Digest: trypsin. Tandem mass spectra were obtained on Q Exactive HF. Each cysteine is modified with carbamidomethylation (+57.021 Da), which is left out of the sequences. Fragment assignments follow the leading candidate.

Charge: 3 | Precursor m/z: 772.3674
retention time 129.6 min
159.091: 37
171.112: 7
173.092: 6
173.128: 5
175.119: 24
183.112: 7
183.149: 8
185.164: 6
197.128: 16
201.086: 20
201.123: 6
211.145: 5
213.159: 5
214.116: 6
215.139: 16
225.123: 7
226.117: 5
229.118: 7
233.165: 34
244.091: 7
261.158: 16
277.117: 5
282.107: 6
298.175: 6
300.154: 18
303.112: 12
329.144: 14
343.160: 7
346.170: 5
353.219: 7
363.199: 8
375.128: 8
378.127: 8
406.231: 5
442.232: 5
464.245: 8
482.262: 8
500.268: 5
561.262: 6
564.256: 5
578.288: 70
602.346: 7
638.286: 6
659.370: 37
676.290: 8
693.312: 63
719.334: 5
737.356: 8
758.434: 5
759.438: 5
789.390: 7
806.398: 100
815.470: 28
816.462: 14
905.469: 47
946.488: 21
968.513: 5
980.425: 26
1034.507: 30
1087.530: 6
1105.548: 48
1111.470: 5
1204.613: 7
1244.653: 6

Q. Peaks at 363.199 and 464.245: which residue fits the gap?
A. The two peaks differ by 101.046; this matches threonine (T), residue mass 101.048.

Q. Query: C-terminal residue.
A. The residue is arginine (R).

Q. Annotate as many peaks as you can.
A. [(175.12, "y(1)"), (363.20, "y(3)"), (464.25, "y(4)"), (578.29, "y(5)"), (693.31, "y(6)"), (806.40, "y(7)"), (905.47, "y(8)"), (1034.51, "y(9)"), (1105.55, "y(10)"), (1204.61, "y(11)"), (261.16, "b(2)"), (638.29, "b(5)"), (737.36, "b(6)"), (980.43, "b(8)"), (1111.47, "b(9)"), (346.17, "y(3)-NH3"), (561.26, "y(5)-NH3"), (676.29, "y(6)-NH3"), (1087.53, "y(10)-H2O"), (719.33, "b(6)-H2O"), (233.17, "a(2)"), (171.11, "internal VA"), (173.09, "internal AE-CO"), (185.16, "internal VI-CO"), (201.09, "internal AE"), (201.12, "internal EV-CO"), (213.16, "internal VI"), (214.12, "internal VN"), (229.12, "internal EV"), (244.09, "internal NE"), (300.15, "internal VAE"), (329.14, "internal DVN"), (343.16, "internal VNE"), (378.13, "internal FDD"), (442.23, "internal VIDN")]

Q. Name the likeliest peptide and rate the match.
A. LFFDDVNEMVAEVIDNTTSR
Reliability: very strong

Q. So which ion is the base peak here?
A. For m/z 806.398, the assignment is y(7): the last 7 residues (IDNTTSR), charge 1+.